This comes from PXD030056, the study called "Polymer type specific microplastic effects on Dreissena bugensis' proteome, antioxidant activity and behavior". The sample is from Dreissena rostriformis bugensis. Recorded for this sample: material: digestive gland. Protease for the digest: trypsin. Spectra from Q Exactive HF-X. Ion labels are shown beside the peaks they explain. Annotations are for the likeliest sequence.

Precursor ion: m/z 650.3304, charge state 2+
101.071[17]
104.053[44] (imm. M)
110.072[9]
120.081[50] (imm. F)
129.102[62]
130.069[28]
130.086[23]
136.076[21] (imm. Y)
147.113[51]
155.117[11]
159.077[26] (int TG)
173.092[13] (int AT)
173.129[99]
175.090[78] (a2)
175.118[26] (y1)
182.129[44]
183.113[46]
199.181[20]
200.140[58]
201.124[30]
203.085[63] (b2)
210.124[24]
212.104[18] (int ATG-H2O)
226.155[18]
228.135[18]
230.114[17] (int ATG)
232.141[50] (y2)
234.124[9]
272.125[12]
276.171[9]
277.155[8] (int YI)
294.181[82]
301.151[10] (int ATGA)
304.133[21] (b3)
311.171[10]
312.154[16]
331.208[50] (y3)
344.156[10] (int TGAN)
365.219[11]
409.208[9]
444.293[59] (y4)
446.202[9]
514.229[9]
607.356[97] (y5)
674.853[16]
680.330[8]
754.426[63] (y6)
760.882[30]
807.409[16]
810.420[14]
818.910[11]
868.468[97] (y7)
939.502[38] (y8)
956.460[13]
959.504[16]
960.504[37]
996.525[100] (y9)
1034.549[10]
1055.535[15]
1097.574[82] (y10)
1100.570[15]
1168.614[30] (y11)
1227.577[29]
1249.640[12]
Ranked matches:
1) MATGANFYIVGR: firm, 99%
Modifications: none
Chemical formula: C58H90N16O16S
Precursor mass error: +1.6 ppm
Matched intensity: 52%
Bond coverage: 11 of 11
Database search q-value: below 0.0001